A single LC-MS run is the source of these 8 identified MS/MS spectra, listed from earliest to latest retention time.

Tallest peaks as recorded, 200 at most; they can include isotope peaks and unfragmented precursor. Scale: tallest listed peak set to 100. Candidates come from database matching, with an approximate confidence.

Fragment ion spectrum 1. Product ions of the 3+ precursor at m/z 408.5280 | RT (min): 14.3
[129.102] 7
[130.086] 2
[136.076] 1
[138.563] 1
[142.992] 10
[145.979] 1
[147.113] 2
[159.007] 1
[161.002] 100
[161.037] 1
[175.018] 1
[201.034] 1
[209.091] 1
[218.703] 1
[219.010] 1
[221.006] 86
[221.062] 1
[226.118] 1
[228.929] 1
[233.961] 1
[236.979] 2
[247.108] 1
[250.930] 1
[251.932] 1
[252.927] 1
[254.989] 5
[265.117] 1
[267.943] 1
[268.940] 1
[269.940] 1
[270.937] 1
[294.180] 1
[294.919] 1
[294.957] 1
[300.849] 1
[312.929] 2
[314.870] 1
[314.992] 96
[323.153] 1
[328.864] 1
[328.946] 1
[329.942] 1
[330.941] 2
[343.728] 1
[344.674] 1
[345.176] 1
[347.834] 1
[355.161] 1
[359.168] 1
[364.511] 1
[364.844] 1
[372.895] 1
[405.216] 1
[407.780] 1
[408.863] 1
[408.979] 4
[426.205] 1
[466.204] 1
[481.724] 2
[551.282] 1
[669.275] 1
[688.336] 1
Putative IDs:
#1 DKEYHEQFK	strong
Precursor mass error: +0.3 ppm
Backbone bonds with an ion: 5 of 8
Peaks accounted for: y1-H2O 129.102, y1-NH3 130.086, immonium Y 136.076, y1 147.113, b2-H2O 226.118, y2 294.180, y5^2+ 344.674, y5^2+ isotope 345.176, b3-H2O 355.161, y3-NH3 405.216, y6^2+ 426.205, y7-H2O^2+ 481.724, y4 551.282, y5 688.336

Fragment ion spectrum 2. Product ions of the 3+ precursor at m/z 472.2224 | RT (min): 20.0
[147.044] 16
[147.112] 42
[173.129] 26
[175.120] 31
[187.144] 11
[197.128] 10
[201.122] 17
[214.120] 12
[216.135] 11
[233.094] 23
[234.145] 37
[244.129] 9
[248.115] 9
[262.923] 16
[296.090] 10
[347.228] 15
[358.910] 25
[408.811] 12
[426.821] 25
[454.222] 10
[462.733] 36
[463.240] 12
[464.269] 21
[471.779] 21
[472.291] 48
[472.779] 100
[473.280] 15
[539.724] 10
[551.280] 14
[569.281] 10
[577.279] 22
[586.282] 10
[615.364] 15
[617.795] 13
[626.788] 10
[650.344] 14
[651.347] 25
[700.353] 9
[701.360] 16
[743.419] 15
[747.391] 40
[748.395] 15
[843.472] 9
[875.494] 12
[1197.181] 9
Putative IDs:
#1 YNDM(+15.99)KGLDDLSK	very strong
Precursor mass error: +0.5 ppm
Backbone bonds with an ion: 7 of 11
Peaks accounted for: y1 147.112, y2-H2O 216.135, y2 234.145, y3 347.228, y10^2+ 569.281, y5 577.279, y11-NH3^2+ 617.795, y7 747.391, y7 isotope 748.395, y8 875.494

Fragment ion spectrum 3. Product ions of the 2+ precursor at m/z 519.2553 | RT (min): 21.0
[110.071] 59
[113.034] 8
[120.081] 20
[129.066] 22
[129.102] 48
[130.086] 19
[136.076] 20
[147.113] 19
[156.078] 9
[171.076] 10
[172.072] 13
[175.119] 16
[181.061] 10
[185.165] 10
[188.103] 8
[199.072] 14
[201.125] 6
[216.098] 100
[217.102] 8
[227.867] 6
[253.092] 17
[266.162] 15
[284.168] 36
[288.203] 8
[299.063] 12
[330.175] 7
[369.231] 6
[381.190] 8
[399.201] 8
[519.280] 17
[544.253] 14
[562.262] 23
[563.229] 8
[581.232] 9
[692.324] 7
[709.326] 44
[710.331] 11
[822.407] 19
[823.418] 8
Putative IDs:
#1 TNIFYDHK	very strong
Precursor mass error: -1.7 ppm
Backbone bonds with an ion: 6 of 7
Peaks accounted for: immonium H 110.071, immonium F 120.081, y1-H2O 129.102, y1-NH3 130.086, immonium Y 136.076, y1 147.113, a2 188.103, b2-NH3 199.072, b2 216.098, b2 isotope 217.102, int DH 253.092, y2-H2O 266.162, y2 284.168, y3-H2O 381.190, y3 399.201, y4-H2O 544.253, y4 562.262, int FYDH 563.229, y5 709.326, y5 isotope 710.331, y6 822.407

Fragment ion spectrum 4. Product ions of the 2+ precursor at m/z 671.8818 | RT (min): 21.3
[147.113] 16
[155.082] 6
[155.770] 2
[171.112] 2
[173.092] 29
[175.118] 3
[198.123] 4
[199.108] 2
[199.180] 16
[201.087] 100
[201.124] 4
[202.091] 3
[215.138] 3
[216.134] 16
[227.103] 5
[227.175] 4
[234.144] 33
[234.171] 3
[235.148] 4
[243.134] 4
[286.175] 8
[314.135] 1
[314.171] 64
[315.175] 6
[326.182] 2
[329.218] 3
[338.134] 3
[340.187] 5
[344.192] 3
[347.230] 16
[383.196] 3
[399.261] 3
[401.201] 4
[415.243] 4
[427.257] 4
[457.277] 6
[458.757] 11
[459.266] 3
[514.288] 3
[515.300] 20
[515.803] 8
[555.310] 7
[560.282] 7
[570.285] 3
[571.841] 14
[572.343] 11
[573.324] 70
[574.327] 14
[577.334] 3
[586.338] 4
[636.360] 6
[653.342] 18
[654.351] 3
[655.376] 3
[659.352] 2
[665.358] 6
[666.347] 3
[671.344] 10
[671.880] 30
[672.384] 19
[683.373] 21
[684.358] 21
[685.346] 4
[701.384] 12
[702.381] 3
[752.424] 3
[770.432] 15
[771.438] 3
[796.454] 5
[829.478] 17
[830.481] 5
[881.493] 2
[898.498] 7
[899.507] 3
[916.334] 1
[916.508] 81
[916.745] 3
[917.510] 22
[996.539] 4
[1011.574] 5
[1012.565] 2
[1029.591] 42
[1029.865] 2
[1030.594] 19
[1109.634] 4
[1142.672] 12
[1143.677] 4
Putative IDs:
#1 AEIISKQPELSK	very strong
Precursor mass error: -1.0 ppm
Backbone bonds with an ion: 10 of 11
Peaks accounted for: y1 147.113, a2 173.092, int PE-CO 199.108, int II-CO 199.180, b2 201.087, int IS 201.124, b2 isotope 202.091, int EI-CO 215.138, y2-H2O 216.134, int PE 227.103, int II 227.175, y2 234.144, y2 isotope 235.148, int EI 243.134, a3 286.175, b3 314.171, b3 isotope 315.175, int SKQ-H2O 326.182, y3-H2O 329.218, int PEL 340.187, int SKQ 344.192, y3 347.230, a4 399.261, y7^2+ 415.243, b4 427.257, int ISKQ 457.277, y8^2+ 458.757, b5 514.288, y9^2+ 515.300, y9^2+ isotope 515.803, b10^2+ 555.310, y10^2+ 571.841, y10^2+ isotope 572.343, y5 573.324, y5 isotope 574.327, y11^2+ 636.360, prec^2+ 671.880, prec^2+ isotope 672.384, y6-H2O 683.373, y6-NH3 684.358, y6 701.384, b7-H2O 752.424, b7 770.432, b7 isotope 771.438, y7 829.478, y7 isotope 830.481, y8-H2O 898.498, y8-H2O isotope 899.507, y8 916.508, y8 isotope 917.510, b9 996.539, y9-H2O 1011.574, y9-NH3 1012.565, y9 1029.591, y9 isotope 1030.594, b10 1109.634, y10 1142.672, y10 isotope 1143.677

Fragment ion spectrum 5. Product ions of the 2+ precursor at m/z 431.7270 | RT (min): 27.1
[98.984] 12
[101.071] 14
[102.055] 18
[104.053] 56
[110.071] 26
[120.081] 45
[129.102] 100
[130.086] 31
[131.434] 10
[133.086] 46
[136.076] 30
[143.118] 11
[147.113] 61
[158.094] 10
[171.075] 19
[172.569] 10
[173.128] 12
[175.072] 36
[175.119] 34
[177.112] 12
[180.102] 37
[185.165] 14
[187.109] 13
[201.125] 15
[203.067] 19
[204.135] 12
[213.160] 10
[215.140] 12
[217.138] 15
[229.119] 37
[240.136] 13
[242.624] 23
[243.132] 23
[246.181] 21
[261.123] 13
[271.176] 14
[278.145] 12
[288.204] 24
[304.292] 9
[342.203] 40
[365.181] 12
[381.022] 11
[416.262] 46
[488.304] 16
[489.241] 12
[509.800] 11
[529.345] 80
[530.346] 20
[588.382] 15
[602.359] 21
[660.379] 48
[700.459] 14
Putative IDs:
#1 DSMLQIR	very strong
Precursor mass error: +1.9 ppm
Backbone bonds with an ion: 5 of 6
Peaks accounted for: immonium Q 101.071, immonium M 104.053, y1-NH3 158.094, a2 175.072, y1 175.119, b2 203.067, y2-NH3 271.176, y2 288.204, y3 416.262, y4 529.345, y4 isotope 530.346, y5 660.379

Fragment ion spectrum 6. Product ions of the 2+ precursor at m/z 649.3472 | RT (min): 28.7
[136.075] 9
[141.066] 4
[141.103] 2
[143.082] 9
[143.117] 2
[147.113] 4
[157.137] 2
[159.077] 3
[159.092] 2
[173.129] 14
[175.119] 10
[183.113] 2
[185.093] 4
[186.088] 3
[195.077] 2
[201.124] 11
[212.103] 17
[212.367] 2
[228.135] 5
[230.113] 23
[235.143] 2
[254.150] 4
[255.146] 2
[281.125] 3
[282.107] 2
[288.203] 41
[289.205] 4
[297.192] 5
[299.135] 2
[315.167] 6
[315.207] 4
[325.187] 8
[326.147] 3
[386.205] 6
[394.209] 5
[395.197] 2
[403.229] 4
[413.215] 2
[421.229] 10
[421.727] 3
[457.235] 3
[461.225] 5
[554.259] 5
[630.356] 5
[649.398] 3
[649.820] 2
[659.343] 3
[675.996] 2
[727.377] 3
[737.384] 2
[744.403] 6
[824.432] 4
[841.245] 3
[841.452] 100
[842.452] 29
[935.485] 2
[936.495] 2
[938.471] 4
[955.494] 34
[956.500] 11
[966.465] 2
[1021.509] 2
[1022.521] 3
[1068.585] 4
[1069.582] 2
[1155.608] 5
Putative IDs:
#1 AASLNPNNLDIR	very strong
Precursor mass error: +1.0 ppm
Backbone bonds with an ion: 9 of 11
Peaks accounted for: int AS-H2O 141.066, b2 143.082, int AS 159.077, int SL-CO 173.129, y1 175.119, int SL-H2O 183.113, int SL 201.124, b3-H2O 212.103, int LN 228.135, b3 230.113, y2 288.203, y2 isotope 289.205, int SLN 315.167, b4-H2O 325.187, int NPN 326.147, y3-NH3 386.205, y3 403.229, y7^2+ 421.229, y7^2+ isotope 421.727, b5 457.235, int PNNLD 554.259, y5 630.356, y6-NH3 727.377, y6 744.403, y7-NH3 824.432, y7 841.452, y7 isotope 842.452, y8-NH3 938.471, y8 955.494, y8 isotope 956.500, y9 1068.585, y9 isotope 1069.582, y10 1155.608

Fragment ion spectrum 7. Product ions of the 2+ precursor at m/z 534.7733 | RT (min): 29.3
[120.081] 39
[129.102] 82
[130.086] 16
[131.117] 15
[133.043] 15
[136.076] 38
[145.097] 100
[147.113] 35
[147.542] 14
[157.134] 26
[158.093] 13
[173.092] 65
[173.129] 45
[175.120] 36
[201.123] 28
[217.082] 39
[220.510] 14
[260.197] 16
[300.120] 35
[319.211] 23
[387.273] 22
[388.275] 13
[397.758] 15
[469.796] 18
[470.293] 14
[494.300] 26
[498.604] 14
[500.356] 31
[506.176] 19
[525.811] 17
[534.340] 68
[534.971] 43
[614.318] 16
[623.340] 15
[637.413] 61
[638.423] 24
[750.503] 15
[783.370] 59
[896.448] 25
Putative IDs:
#1 TALC(+57.02)ESFIK	very strong
Precursor mass error: -0.1 ppm
Backbone bonds with an ion: 6 of 8
Peaks accounted for: immonium F 120.081, y1-H2O 129.102, y1-NH3 130.086, immonium C(cam) 133.043, a2 145.097, y1 147.113, b2 173.092, y2 260.197, y4 494.300, y5 623.340, y6 783.370, y7 896.448

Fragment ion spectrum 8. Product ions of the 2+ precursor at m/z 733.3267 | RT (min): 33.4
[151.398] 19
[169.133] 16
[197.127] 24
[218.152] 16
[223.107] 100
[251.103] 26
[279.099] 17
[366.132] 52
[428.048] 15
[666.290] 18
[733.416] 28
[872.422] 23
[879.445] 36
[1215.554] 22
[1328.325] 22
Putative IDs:
#1 SYDIDTNDTFFK	strong
Precursor mass error: -1.4 ppm
Backbone bonds with an ion: 3 of 11
Peaks accounted for: a2 223.107, b2 251.103, int YD 279.099, b3 366.132, y7 872.422, y10 1215.554

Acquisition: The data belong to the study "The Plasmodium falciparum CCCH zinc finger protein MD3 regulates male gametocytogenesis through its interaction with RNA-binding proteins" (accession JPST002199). Recorded for this sample: organism: Plasmodium falciparum. enzyme=trypsin. The technique used to fragment the peptides was HCD.